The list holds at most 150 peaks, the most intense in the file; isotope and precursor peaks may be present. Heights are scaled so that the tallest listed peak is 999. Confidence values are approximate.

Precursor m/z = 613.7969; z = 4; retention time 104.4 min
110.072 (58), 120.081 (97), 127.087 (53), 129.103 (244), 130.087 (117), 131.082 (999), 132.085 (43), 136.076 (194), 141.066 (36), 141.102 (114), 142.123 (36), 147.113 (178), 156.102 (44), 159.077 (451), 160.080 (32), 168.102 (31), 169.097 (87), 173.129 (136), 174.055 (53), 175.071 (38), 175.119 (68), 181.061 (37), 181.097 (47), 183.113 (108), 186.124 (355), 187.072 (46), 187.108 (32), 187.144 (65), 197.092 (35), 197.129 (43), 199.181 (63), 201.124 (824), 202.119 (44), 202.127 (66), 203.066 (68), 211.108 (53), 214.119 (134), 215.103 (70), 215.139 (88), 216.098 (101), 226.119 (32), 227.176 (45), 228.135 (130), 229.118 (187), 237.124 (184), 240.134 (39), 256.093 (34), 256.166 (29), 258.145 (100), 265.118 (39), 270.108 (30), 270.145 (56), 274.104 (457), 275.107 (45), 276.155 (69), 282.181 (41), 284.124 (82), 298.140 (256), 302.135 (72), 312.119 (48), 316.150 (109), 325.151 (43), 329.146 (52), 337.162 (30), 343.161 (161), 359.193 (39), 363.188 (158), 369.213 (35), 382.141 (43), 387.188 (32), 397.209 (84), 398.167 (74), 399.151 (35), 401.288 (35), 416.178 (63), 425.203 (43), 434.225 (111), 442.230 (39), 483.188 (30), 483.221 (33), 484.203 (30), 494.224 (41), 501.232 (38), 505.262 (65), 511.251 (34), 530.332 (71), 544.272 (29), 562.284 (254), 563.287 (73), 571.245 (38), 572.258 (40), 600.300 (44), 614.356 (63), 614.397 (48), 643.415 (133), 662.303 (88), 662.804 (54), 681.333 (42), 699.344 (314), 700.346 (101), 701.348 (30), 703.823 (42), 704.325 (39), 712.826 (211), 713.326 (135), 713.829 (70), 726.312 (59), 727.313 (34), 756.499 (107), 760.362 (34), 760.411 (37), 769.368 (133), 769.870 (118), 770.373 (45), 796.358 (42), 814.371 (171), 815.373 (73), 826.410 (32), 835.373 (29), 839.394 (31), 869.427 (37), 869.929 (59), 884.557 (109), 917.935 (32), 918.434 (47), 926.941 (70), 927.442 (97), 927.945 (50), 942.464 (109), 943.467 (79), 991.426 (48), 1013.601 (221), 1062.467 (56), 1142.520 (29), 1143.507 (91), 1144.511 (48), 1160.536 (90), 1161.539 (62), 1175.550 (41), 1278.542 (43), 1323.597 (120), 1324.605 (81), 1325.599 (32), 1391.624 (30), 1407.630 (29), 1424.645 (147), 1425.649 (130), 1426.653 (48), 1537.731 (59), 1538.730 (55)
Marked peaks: y1 = 147.113, y2 = 276.155, y3 = 363.188, y4 = 434.225, y5 = 505.262, y6 = 562.284, y7 = 699.344, y8 = 814.371, y9 = 942.464, y10 = 1160.536, y11 = 1323.597, y11^2 = 662.303, y12 = 1424.645, y12^2 = 712.826, y13 = 1537.731, y13^2 = 769.368, y15^2 = 869.427, y16^2 = 926.941, b2 = 159.077, b3 = 274.104, b4 = 387.188, b5 = 501.232, b6 = 600.300, y1-H2O = 129.103, y1-NH3 = 130.087, y2-H2O = 258.145, y6-H2O = 544.272, y7-H2O = 681.333, y8-H2O = 796.358, y10-H2O = 1142.520, y10-NH3 = 1143.507, y10-NH3^2 = 572.258, y12-NH3 = 1407.630, y12-H2O^2 = 703.823, y13-H2O^2 = 760.362, y16-H2O^2 = 917.935, y16-NH3^2 = 918.434, b2-H2O = 141.066, b3-H2O = 256.093, b5-H2O = 483.221, b5-NH3 = 484.203, a2 = 131.082, a4 = 359.193, int(SI-CO) = 173.129, int(DS-CO) = 175.071, int(SI-H2O) = 183.113, int(NV-CO) = 186.124, int(AD) = 187.072, int(VD-CO) = 187.108, int(IT-CO) = 187.144, int(IT-H2O) = 197.129, int(II-CO) = 199.181, int(SI) = 201.124, int(DS) = 203.066, int(NV) = 214.119, int(VD) = 215.103, int(IT) = 215.139, int(II) = 227.176, int(LN) = 228.135, int(DL) = 229.118, int(TY-CO) = 237.124, int(TY) = 265.118, int(VDS-H2O) = 284.124, int(DSI-H2O) = 298.140, int(VDS) = 302.135, int(DSI) = 316.150, int(NVD) = 329.146, int(HGAA) = 337.162, int(DLN) = 343.161, int(YW[Dioxidation]) = 382.141, int(NVDS) = 416.178, int(DLNV) = 442.230, int(TYW[Dioxidation]) = 483.188, imm H = 110.072, imm Y = 136.076, a2 13C = 132.085, b2 13C = 160.080, int(SI) 13C = 202.127, b3 13C = 275.107, y6 13C = 563.287, y11^2 13C = 662.804, y7 13C = 700.346, y7 13C2 = 701.348, y12-H2O^2 13C = 704.325, y12^2 13C = 713.326, y12^2 13C2 = 713.829, y13^2 13C = 769.870, y13^2 13C2 = 770.373, y8 13C = 815.373, y15^2 13C = 869.929, y16^2 13C = 927.442, y16^2 13C2 = 927.945, y9 13C = 943.467, y10-NH3 13C = 1144.511, y10 13C = 1161.539, y11 13C = 1324.605, y11 13C2 = 1325.599, y12 13C = 1425.649, y12 13C2 = 1426.653, y13 13C = 1538.730
Possible peptides:
  SADLNVDSIITYW[Dioxidation]KDHGAASEK	fairly high
PTMs: dioxidation on W13
Formula: C106H162N28O39
Monoisotopic mass: 2451.1554 Da
Precursor error: +1.3 ppm
Protein match: Chitinase-like protein 4 (Chil4, Q91Z98)
Organism: Mus musculus
Precursor neutral mass: 2451.158 Da
Order taken from the database: S1-A2, S8-I9

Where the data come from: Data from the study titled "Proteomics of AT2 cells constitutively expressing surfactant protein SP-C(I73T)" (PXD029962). Material from Mus musculus was analysed. Experimental condition: strain: C57BL/6J; material: isolated lung alveolar type 2 cells; genotype: Sftpc I73T knock-in (I73T/CreERT). The enzyme used for digestion was trypsin. The spectra come from Q Exactive HF, and fragmentation was by HCD.